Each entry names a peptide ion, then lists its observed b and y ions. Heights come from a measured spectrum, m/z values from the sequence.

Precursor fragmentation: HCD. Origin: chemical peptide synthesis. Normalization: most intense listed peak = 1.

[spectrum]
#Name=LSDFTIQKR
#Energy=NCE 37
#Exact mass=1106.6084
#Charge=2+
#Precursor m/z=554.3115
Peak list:
pk 175.1190 0.540 = y1
pk 201.1234 0.210 = b2
pk 272.6819 0.030 = y4++
pk 303.2139 0.170 = y2
pk 316.1503 0.250 = b3
pk 323.2057 0.120 = y5++
pk 396.7400 0.280 = y6++
pk 431.2725 0.430 = y3
pk 454.2534 0.110 = y7++
pk 463.2187 0.010 = b4
pk 497.7694 0.270 = y8++
pk 544.3566 0.600 = y4
pk 564.2664 0.020 = b5
pk 645.4042 1.000 = y5
pk 792.4727 0.680 = y6
pk 907.4996 0.690 = y7
pk 994.5316 0.680 = y8

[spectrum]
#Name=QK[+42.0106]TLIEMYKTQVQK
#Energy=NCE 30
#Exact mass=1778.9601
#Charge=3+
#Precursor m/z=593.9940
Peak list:
pk 147.1128 0.290 = y1
pk 275.1714 0.120 = y2
pk 299.1714 0.160 = b2
pk 366.2242 0.080 = y6++
pk 374.2398 0.040 = y3
pk 400.2191 0.040 = b3
pk 447.7558 0.110 = y7++
pk 502.2984 0.040 = y4
pk 513.2761 0.230 = y8++
pk 577.7974 0.460 = y9++
pk 603.3461 0.430 = y5
pk 634.3394 0.550 = y10++
pk 690.8814 0.440 = y11++
pk 731.4410 0.220 = y6
pk 741.4053 1.000 = y12++
pk 755.4298 0.070 = b6
pk 817.4346 0.030 = b13++
pk 826.4580 0.030 = y13++
pk 894.5043 0.300 = y7
pk 1025.5448 0.150 = y8
pk 1049.5336 0.030 = b8
pk 1154.5874 0.190 = y9
pk 1267.6715 0.080 = y10

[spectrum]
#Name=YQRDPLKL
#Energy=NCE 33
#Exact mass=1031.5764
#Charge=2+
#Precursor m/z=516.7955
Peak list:
pk 132.1019 0.030 = y1
pk 260.1969 0.350 = y2
pk 282.1323 0.060 = b4++
pk 292.1292 0.030 = b2
pk 330.6586 0.070 = b5++
pk 373.2809 0.020 = y3
pk 387.2007 0.010 = b6++
pk 435.2638 0.010 = y7++
pk 448.2303 0.060 = b3
pk 451.2481 0.030 = b7++
pk 470.3337 0.170 = y4
pk 563.2573 0.700 = b4
pk 660.3100 0.130 = b5
pk 741.4617 0.050 = y6
pk 773.3940 1.000 = b6
pk 869.5203 0.030 = y7
pk 901.4890 0.050 = b7

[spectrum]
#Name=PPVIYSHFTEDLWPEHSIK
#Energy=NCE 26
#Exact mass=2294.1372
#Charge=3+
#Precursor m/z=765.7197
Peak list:
pk 347.2289 0.059 = y3
pk 397.7134 0.177 = b7++
pk 471.2476 0.118 = b8++
pk 484.2878 0.059 = y4
pk 521.7715 0.118 = b9++
pk 586.2928 0.177 = b10++
pk 643.8062 0.882 = b11++
pk 700.3483 0.471 = b12++
pk 710.3832 1.000 = y6
pk 751.3698 0.059 = y12++
pk 793.3879 0.235 = b13++
pk 794.4196 0.235 = b7
pk 896.4625 0.353 = y7
pk 1001.4889 0.118 = y16++
pk 1009.5466 0.118 = y8
pk 1051.0231 0.059 = y17++
pk 1099.5494 0.118 = y18++
pk 1124.5735 0.118 = y9
pk 1253.6161 0.059 = y10
pk 1354.6637 0.118 = y11
pk 1399.6892 0.059 = b12

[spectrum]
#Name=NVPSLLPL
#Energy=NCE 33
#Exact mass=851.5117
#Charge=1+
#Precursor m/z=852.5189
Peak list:
pk 214.1186 0.310 = b2
pk 229.1547 0.810 = y2
pk 311.1714 0.120 = b3
pk 342.2387 0.190 = y3
pk 511.2875 0.440 = b5
pk 624.3715 1.000 = b6
pk 639.4076 0.220 = y6

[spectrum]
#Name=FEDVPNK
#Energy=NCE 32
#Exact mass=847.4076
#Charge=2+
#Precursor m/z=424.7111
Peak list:
pk 147.1128 0.070 = y1
pk 261.1557 0.140 = y2
pk 277.1183 0.120 = b2
pk 358.2085 1.000 = y3
pk 392.1452 0.140 = b3
pk 457.2769 0.160 = y4
pk 572.3038 0.180 = y5
pk 701.3464 0.190 = y6

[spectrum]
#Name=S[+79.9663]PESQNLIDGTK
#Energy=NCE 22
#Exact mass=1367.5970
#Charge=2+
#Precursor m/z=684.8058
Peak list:
pk 147.1128 0.070 = y1
pk 248.1605 0.020 = y2
pk 265.0584 0.140 = b2
pk 305.1819 0.240 = y3
pk 394.1010 0.240 = b3
pk 420.2089 0.360 = y4
pk 481.1330 0.080 = b4
pk 488.2589 0.040 = y9++
pk 533.2930 0.200 = y5
pk 552.7802 0.090 = y10++
pk 601.3066 0.370 = y11++
pk 609.1916 0.040 = b5
pk 646.3770 0.130 = y6
pk 723.2345 0.020 = b6
pk 760.4199 0.280 = y7
pk 836.3186 0.060 = b7
pk 888.4785 0.210 = y8
pk 949.4026 0.060 = b8
pk 975.5106 1.000 = y9
pk 1064.4296 0.040 = b9
pk 1104.5531 0.090 = y10

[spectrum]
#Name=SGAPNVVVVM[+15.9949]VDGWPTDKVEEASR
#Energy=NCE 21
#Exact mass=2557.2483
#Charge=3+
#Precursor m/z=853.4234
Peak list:
pk 145.0608 0.095 = b2
pk 216.0979 0.190 = b3
pk 427.1936 0.048 = b5
pk 526.2620 0.381 = b6
pk 566.2856 0.143 = y10++
pk 625.3304 0.190 = b7
pk 687.8361 0.095 = y12++
pk 794.8837 0.048 = y14++
pk 868.4014 0.143 = y15++
pk 917.9356 0.381 = y16++
pk 967.4698 0.571 = y17++
pk 1017.0040 1.000 = y18++
pk 1066.5382 0.190 = y19++
pk 1123.5597 0.143 = y20++
pk 1131.5641 0.048 = y10
pk 1172.0861 0.381 = y21++

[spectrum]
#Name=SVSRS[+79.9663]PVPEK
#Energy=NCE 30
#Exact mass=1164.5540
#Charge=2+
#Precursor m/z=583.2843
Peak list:
pk 147.1128 0.210 = y1
pk 187.1077 0.030 = b2
pk 276.1554 0.060 = y2
pk 373.2082 1.000 = y3
pk 430.2408 0.040 = b4
pk 490.2341 0.070 = y8++
pk 569.3293 0.120 = y5
pk 597.2392 0.120 = b5
pk 793.3604 0.820 = b7
pk 979.4608 0.060 = y8
pk 1019.4557 0.130 = b9

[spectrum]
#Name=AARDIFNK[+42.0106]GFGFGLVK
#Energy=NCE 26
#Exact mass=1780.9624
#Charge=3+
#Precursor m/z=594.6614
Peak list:
pk 147.1128 0.090 = y1
pk 246.1812 0.100 = y2
pk 359.2653 0.020 = y3
pk 384.2262 0.060 = y7++
pk 414.2096 0.050 = b4
pk 416.2867 0.080 = y4
pk 479.7589 0.490 = b8++
pk 497.7896 0.150 = y9++
pk 508.2696 0.130 = b9++
pk 527.2936 0.150 = b5
pk 554.8111 0.070 = y10++
pk 563.3552 0.080 = y5
pk 581.8038 0.010 = b10++
pk 620.3766 0.640 = y6
pk 628.3453 0.030 = y11++
pk 674.3621 0.240 = b6
pk 712.3595 0.030 = b13++
pk 767.4450 0.390 = y7
pk 768.9016 0.020 = b14++
pk 788.4050 0.220 = b7
pk 820.4514 0.020 = y14++
pk 824.4665 1.000 = y8
pk 958.5105 0.060 = b8
pk 994.5720 0.110 = y9
pk 1015.5320 0.130 = b9
pk 1108.6150 0.040 = y10

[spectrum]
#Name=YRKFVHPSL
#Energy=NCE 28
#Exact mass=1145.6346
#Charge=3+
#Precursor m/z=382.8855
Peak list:
pk 110.0706 0.120 = H immonium
pk 132.1019 0.110 = y1
pk 219.1339 0.080 = y2
pk 298.1712 0.040 = b4++
pk 316.1867 0.150 = y3
pk 320.1717 0.020 = b2
pk 416.2348 1.000 = b6++
pk 448.2667 0.050 = b3
pk 464.7612 0.060 = b7++
pk 508.2773 0.150 = b8++
pk 552.3140 0.010 = y5
pk 595.3351 0.020 = b4
pk 694.4035 0.040 = b5
pk 831.4624 0.100 = b6

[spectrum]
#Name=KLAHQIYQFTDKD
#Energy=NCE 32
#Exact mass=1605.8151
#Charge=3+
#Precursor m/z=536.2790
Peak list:
pk 189.0870 0.091 = y3++
pk 225.6448 0.182 = b4++
pk 242.1863 0.121 = b2
pk 262.1397 0.606 = y2
pk 289.6741 0.848 = b5++
pk 313.1450 0.061 = y5++
pk 313.2234 0.061 = b3
pk 346.2161 0.545 = b6++
pk 377.1667 0.424 = y3
pk 427.7478 0.424 = b7++
pk 458.7060 0.091 = y7++
pk 478.2144 0.606 = y4
pk 491.7771 0.394 = b8++
pk 515.2480 0.091 = y8++
pk 565.3113 0.151 = b9++
pk 578.3409 0.545 = b5
pk 615.8351 0.091 = b10++
pk 625.2828 1.000 = y5
pk 647.8068 0.151 = y10++
pk 673.3486 0.091 = b11++
pk 683.3253 0.182 = y11++
pk 739.8674 0.242 = y12++
pk 753.3414 0.333 = y6
pk 854.4883 0.182 = b7
pk 916.4047 0.636 = y7
pk 982.5469 0.121 = b8
pk 1029.4888 0.121 = y8